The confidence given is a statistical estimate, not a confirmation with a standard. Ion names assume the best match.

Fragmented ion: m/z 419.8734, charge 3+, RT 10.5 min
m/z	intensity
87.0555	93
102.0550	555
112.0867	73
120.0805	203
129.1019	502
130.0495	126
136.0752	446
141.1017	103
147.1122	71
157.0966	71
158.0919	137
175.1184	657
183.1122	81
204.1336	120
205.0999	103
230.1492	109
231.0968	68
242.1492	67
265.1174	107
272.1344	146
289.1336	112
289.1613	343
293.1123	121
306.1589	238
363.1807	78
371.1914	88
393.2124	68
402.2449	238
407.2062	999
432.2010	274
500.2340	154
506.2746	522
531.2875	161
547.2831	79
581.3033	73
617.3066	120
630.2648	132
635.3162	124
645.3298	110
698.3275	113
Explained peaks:
mz,ion
175.1184,y1
306.1589,y2
407.2062,y3
506.2746,y4
635.3162,y5
230.1492,b2
393.2124,b3
158.0919,y1-NH3
289.1336,y2-NH3
617.3066,y5-H2O
231.0968,ET internal
265.1174,YE-CO internal
293.1123,YE internal
102.0550,imm E
112.0867,imm R-NH3
136.0752,imm Y
Putative peptide: TKYETEVTMR (90%)
Modifications: none
Molecular formula: C53H88N14O19S
Precursor error: -6.9 ppm
Cleavages seen: 7 of 9
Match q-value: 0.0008

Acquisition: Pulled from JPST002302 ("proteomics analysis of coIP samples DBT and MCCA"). The specimen is from Mus musculus. Sample details: treatment: anti-MCCA antibody pull-down. Proteins were subjected to digestion with trypsin. Fragmentation was carried out by HCD, with Q Exactive as the instrument.